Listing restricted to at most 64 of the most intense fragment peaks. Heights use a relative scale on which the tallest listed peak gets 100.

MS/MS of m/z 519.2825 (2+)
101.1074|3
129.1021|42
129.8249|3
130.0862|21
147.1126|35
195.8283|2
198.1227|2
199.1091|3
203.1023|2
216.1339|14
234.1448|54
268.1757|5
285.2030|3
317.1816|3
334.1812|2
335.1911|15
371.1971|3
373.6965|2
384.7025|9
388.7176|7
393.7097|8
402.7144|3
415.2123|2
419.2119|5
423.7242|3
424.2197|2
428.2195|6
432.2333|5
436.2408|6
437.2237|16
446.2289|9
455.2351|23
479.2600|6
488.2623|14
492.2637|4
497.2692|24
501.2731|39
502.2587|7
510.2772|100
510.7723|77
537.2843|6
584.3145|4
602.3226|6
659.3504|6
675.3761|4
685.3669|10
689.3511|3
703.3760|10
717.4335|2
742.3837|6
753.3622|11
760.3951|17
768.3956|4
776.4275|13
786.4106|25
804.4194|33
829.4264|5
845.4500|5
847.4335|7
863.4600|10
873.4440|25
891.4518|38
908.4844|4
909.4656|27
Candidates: {"KRSETTTSK": "99%"}
Elemental formula: C41H76N14O17 | Calculated mass: 1036.5513 Da | Precursor mass error: -0.8 ppm | Cleavages seen: 7 of 8 | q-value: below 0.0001 | Protein's organism: Akkermansia muciniphila | Stretches of unproven order: S3-E4
Identified fragments: 101.1074 a1, 129.1021 y1-H2O, 130.0862 y1-NH3, 147.1126 y1, 203.1023 internal-TT, 216.1339 y2-H2O, 234.1448 y2, 268.1757 b2-NH3, 285.2030 b2, 317.1816 y3-H2O, 335.1911 y3, 393.7097 b7-H2O++, 402.7144 b7++, 419.2119 y4-NH3, 436.2408 y4, 437.2237 b8-H2O++, 446.2289 b8++, 455.2351 y8++, 501.2731 b4, 510.2772 precursor-H2O++, 510.7723 precursor-NH3++, 537.2843 y5, 584.3145 b5-H2O, 602.3226 b5, 675.3761 a6, 685.3669 b6-H2O, 703.3760 b6, 753.3622 y7, 776.4275 a7, 786.4106 b7-H2O, 804.4194 b7, 863.4600 a8, 873.4440 b8-H2O, 891.4518 b8, 909.4656 y8

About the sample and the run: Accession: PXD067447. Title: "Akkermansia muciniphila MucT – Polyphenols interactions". The analysed material came from Akkermansia muciniphila ATCC BAA-835. The protein sample was treated with trypsin for digestion. Mass spectrometer: Orbitrap Exploris 480. Fragmentation method: HCD.